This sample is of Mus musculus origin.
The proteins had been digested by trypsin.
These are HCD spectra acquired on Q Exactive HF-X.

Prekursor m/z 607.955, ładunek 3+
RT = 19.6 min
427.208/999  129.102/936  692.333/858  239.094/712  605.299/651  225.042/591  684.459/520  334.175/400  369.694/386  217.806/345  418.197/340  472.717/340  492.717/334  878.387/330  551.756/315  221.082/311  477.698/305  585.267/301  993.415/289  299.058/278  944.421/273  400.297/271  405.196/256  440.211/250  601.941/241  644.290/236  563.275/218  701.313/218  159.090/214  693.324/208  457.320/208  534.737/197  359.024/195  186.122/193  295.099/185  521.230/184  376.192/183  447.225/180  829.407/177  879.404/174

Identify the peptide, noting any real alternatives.
RTQEEGKDWSGTAGGSR
Match confidence: high

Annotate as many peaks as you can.
159.090 = imm(W); 376.192 = y4+; 447.225 = y5+; 472.717 = b8++; 601.941 = precursor-H2O+++; 605.299 = y7+; 644.290 = b5+; 692.333 = y8+; 701.313 = b6+; 829.407 = b7+; 878.387 = y9+; 944.421 = b8+; 993.415 = y10+

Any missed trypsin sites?
It contains 2, located after R1 and K7.